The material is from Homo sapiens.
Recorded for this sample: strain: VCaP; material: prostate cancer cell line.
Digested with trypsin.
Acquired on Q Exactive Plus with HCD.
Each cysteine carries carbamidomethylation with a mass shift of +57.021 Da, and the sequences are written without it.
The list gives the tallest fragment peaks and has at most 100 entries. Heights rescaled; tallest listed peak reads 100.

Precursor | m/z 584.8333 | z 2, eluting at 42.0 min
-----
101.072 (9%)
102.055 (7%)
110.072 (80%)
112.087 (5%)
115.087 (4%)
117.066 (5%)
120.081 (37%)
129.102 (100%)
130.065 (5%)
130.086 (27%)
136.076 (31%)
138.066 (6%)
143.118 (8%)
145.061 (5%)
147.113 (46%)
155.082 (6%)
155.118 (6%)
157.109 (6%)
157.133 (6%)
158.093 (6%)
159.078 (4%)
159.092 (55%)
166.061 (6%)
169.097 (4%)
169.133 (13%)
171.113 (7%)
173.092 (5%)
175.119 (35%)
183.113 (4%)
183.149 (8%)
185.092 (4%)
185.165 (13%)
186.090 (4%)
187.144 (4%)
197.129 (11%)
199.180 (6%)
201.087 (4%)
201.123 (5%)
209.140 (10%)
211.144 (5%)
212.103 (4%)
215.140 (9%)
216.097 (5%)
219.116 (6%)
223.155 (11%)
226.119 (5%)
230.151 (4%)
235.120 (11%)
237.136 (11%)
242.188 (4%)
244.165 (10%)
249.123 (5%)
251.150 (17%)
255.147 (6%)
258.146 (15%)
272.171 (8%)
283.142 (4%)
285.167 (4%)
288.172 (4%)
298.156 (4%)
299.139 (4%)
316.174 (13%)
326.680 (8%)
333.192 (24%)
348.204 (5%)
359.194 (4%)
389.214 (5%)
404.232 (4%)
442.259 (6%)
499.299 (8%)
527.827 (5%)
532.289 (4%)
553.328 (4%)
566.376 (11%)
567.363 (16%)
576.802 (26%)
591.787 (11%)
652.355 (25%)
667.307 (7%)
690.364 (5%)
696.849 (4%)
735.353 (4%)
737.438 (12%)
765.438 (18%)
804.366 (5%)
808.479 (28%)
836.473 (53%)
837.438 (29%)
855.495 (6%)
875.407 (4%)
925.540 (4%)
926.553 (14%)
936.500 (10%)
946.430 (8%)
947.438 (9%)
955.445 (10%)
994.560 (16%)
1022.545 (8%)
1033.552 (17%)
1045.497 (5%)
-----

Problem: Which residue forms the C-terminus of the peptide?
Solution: Lysine, symbol K.

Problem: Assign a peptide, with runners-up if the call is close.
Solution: RQPGAAALAWK
Confidence: near certain, 99%
Lower-ranked matches: none close

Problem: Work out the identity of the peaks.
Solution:
m/z 129.102: y1-H2O+
m/z 159.092: Imm-W
m/z 836.473: b9+
m/z 147.113: y1+
m/z 808.479: a9+
m/z 130.086: y1-NH3+
m/z 652.355: b7+
m/z 333.192: y2+
m/z 765.438: b8+
m/z 994.560: a10+
m/z 737.438: a8+
m/z 101.072: Imm-Q
m/z 1022.545: b10+
m/z 326.680: b7++
m/z 499.299: y4-H2O+
m/z 112.087: Imm-R-NH3
m/z 226.119: internal-PGA
m/z 404.232: y3+
m/z 283.142: internal-QPG
m/z 285.167: b2+
Likely co-fragmented peptide: SGLTPLHVAAHYDNQK (3+), giving b2+ 145.061, b3+ 258.146, b4+ 359.194, y3+ 389.214, y5+ 667.307, y6+ 804.366